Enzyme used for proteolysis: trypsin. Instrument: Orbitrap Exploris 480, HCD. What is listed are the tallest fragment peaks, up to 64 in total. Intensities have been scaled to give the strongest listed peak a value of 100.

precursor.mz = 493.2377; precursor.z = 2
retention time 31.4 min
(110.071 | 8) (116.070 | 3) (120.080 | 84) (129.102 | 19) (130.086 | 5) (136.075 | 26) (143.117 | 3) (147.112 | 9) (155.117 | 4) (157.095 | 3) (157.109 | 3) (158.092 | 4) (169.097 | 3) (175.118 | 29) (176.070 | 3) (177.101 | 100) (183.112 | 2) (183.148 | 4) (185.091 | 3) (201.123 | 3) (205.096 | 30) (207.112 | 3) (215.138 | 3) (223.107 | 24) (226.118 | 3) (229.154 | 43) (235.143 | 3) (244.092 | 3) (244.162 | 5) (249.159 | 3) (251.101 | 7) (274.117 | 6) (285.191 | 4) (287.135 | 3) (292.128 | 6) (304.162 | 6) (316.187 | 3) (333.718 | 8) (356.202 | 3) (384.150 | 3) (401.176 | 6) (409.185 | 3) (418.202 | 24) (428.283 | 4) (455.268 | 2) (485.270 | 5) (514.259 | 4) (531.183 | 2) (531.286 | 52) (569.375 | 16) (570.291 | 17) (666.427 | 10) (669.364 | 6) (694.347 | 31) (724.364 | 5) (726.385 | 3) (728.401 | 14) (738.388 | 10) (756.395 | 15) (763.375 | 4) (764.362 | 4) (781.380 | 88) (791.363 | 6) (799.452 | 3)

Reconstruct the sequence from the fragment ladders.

The 2+ precursor at m/z 493.2377 corresponds to a neutral mass of 984.461 Da.

Beginning at water plus a proton (19.018), read the y ions from the C-terminus:
y1 175.118: +156.100 = R
y2 304.162: +129.044 = E
y3 418.202: +114.040 = N
y4 531.286: +113.084 = L/I
y5 694.347: +163.061 = Y
y6 781.380: +87.033 = S
Spacing between the final y ion and MH+: 204.09 = maybe F + G; order not shown

b series, reading in from the N-terminus, initial value a proton (1.007):
b2 205.096: +204.089 = maybe F + G; order not shown
b3 292.128: +87.032 = S

The steps fix {204.089}SYLNER, where a mass stands for residues that they leave open. Each L may be isoleucine.

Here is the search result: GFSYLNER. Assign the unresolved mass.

204.089 = GF (calculated 204.090)
Whole peptide: calculated 984.466 Da, measured 984.461.

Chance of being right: 99%
Matched peaks: y1 at 175.118, y2 at 304.162, y3 at 418.202, y4 at 531.286, y5 at 694.347, y6 at 781.380, b2 at 205.096, b3 at 292.128, y1-H2O at 157.109, y1-NH3 at 158.092, y2-NH3 at 287.135, y3-NH3 at 401.176, y4-NH3 at 514.259, y6-H2O at 763.375, b3-H2O at 274.117, a2 at 177.101, internal SY-CO at 223.107, internal NE at 244.092, internal SY at 251.101, F immonium at 120.080, Y immonium at 136.075